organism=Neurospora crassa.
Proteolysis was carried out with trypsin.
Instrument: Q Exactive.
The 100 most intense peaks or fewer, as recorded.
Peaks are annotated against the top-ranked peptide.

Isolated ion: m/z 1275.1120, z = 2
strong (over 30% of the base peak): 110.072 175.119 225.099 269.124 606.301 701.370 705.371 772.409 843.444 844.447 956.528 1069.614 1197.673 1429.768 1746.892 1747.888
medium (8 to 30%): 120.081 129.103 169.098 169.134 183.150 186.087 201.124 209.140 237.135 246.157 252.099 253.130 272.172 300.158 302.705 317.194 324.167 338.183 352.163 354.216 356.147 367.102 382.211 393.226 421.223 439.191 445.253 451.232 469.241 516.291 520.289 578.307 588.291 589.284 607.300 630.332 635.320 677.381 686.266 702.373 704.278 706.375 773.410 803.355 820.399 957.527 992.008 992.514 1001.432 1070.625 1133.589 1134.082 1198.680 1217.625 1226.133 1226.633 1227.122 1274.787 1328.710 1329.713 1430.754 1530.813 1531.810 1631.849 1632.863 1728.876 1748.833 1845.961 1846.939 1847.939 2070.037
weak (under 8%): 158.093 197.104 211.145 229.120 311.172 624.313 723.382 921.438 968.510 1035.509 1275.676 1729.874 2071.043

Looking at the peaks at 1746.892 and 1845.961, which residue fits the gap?
The separation is 99.069, consistent with valine (V) at residue mass 99.068.

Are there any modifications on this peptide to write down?
Yep: phosphorylation on T3.

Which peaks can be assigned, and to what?
175.119 is y1 | 246.157 is y2 | 317.194 is y3 | 445.253 is y4 | 516.291 is y5 | 630.332 is y6 | 701.370 is y7 | 772.409 is y8 | 843.444 is y9 | 956.528 is y10 | 1069.614 is y11 | 1197.673 is y12 | 1328.710 is y13 | 1429.768 is y14 | 1530.813 is y15 | 1631.849 is y16 | 1746.892 is y17 | 1845.961 is y18 | 992.008 is y19(2+) | 2070.037 is y20 | 186.087 is b2 | 367.102 is b3 | 704.278 is b6 | 803.355 is b7 | 1728.876 is y17-H2O | 1133.589 is y22-H3PO4(2+) | 269.124 is b3-H3PO4 | 382.211 is b4-H3PO4 | 469.241 is b5-H3PO4 | 606.301 is b6-H3PO4 | 686.266 is b6-H2O | 705.371 is b7-H3PO4 | 820.399 is b8-H3PO4 | 921.438 is b9-H3PO4 | 158.093 is a2 | 1226.133 is precursor-H3PO4(2+) | 197.104 is internal-SH-CO | 201.124 is internal-IS | 209.140 is internal-HV-CO | 225.099 is internal-SH | 237.135 is internal-HV | 324.167 is internal-SHV | 338.183 is internal-ISH | 352.163 is internal-HVD | 439.191 is internal-SHVD | 110.072 is imm(H) | 607.300 is b6-H3PO4 iso1 | 702.373 is y7 iso1 | 706.375 is b7-H3PO4 iso1 | 773.410 is y8 iso1 | 844.447 is y9 iso1 | 957.527 is y10 iso1 | 992.514 is y19(2+) iso1 | 1070.625 is y11 iso1 | 1134.082 is y22-H3PO4(2+) iso1 | 1198.680 is y12 iso1 | 1226.633 is precursor-H3PO4(2+) iso1 | 1329.713 is y13 iso1 | 1531.810 is y15 iso1 | 1632.863 is y16 iso1 | 1729.874 is y17-H2O iso1 | 1747.888 is y17 iso1 | 2071.043 is y20 iso1

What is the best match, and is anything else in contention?
ANT[Phospho]ISHVDTTTMQLIAAANAQAAR (strong, 90%); ANTIS[Phospho]HVDTTTMQLIAAANAQAAR (very weak, 10%)